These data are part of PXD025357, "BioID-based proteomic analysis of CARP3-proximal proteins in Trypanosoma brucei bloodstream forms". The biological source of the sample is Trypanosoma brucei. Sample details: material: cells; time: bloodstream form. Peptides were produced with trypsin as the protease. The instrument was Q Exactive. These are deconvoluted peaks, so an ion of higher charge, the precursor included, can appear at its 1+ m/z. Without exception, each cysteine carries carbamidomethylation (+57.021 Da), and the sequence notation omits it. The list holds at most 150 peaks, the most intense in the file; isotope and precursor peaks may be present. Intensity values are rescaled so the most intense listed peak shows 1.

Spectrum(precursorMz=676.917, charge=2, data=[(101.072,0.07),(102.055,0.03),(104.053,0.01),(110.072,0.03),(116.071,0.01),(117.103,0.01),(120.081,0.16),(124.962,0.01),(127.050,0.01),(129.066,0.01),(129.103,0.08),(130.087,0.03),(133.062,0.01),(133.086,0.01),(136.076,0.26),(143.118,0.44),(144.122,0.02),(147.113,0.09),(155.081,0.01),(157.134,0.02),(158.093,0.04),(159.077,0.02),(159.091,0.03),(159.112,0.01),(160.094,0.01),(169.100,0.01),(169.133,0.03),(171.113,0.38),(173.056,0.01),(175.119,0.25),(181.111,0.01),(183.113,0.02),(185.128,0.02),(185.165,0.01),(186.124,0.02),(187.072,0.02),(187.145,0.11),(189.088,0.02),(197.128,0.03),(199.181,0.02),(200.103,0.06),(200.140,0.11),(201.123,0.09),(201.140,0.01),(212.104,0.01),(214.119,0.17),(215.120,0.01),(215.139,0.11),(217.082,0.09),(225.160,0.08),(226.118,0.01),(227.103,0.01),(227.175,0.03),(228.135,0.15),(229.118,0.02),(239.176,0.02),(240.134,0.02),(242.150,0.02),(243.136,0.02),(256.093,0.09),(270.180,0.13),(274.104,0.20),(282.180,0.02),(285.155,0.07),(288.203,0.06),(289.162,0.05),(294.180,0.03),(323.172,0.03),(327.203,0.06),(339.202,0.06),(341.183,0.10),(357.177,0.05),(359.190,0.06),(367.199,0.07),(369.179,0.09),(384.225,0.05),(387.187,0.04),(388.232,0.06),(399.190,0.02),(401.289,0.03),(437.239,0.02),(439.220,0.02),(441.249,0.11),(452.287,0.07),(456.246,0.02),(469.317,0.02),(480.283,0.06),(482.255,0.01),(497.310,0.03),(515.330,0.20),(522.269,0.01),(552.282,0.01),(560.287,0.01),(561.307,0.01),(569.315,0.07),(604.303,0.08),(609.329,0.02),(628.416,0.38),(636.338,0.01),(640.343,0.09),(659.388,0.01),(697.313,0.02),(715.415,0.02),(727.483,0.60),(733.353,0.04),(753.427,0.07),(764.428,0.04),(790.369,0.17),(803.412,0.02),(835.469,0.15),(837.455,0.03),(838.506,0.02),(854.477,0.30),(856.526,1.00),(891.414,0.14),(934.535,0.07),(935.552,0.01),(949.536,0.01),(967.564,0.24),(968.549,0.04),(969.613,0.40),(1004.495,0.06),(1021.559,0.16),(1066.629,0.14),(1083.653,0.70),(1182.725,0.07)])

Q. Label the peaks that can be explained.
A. 175.119 [y1 +R], 288.203 [y2 +L], 401.289 [y3 +L], 515.330 [y4 +N], 628.416 [y5 +L], 727.483 [y6 +V], 856.526 [y7 +E], 969.613 [y8 +L], 1083.653 [y9 +N], 1182.725 [y10 +V], 171.113 [b2 +GL], 270.180 [b3 +V], 384.225 [b4 +N], 497.310 [b5 +L], 838.506 [b8 +EVL], 158.093 [y1-NH3], 1066.629 [y9-NH3], 367.199 [b4-NH3], 480.283 [b5-NH3], 609.329 [b6-NH3], 934.535 [b9-H2O], 143.118 [a2], 469.317 [a5], 186.124 [VN-CO internal], 199.181 [LL-CO internal], 200.140 [NL-CO internal], 201.123 [EV-CO internal], 214.119 [VN internal], 215.139 [LE-CO internal], 227.175 [LL internal], 228.135 [NL internal], 229.118 [EV internal], 243.136 [LE internal], 327.203 [LVN internal], 357.177 [NLE internal], 456.246 [VNLE internal], 102.055 [immonium E], 144.122 [a2 13C], 215.120 [VN internal 13C]

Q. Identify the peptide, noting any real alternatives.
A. GLVNLEVLNLLR (0.99)

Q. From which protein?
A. Leucine-rich repeat protein (LRRP), putative (Tb11.01.4390, Q382S6), residues 397 to 408.